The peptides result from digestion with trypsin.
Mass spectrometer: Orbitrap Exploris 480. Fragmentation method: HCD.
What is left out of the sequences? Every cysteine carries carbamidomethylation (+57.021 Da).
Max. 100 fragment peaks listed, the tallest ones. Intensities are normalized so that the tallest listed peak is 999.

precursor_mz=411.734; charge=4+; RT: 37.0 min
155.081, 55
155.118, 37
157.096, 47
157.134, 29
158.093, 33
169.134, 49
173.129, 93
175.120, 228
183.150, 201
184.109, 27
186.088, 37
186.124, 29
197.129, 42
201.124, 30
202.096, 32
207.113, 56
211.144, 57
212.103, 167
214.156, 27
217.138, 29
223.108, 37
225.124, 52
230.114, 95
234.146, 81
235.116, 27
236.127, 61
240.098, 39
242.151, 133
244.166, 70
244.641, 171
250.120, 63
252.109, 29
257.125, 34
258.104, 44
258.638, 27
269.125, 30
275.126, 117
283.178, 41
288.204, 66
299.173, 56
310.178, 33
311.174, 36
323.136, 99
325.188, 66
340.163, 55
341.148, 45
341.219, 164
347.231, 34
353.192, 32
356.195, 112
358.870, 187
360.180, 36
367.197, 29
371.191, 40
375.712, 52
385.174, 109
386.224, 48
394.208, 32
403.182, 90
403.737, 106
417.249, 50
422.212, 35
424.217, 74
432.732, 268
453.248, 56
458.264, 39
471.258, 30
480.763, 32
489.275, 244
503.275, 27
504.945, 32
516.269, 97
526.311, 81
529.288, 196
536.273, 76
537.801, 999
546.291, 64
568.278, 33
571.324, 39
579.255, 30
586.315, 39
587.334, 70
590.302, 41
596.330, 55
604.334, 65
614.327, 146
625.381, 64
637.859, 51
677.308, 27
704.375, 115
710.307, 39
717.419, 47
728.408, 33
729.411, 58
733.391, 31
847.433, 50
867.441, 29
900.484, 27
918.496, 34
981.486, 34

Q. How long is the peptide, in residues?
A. It has 15 residues.

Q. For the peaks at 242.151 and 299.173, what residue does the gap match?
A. Gap: 57.022 | Match: glycine (G) | Residue mass: 57.021

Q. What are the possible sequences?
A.
- IQGATVPINHARPNR [0.99]

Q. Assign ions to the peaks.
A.
y1	175.120
y6^2+	375.712
y7^2+	432.732
y8^2+	489.275
y9^2+	537.801
y9^3+	358.870
y10^2+	587.334
y11^2+	637.859
b2	242.151
b3	299.173
b5	471.258
y1-NH3	158.093
y5-NH3	596.330
y6-NH3	733.391
y6-NH3^2+	367.197
y7-NH3	847.433
y7-NH3^2+	424.217
y8-NH3^2+	480.763
y9-NH3^2+	529.288
b2-NH3	225.124
b5-H2O	453.248
a2	214.156
int. GAT-H2O	212.103
int. GAT	230.114
int. QGA	257.125
int. PIN	325.188
Probably mixed in: HHQILEQISK (3+, m/z 411.56): y2 234.146, b2 275.126, y3 347.231, b3 403.182, b4 516.269, y5 604.334, y6 717.419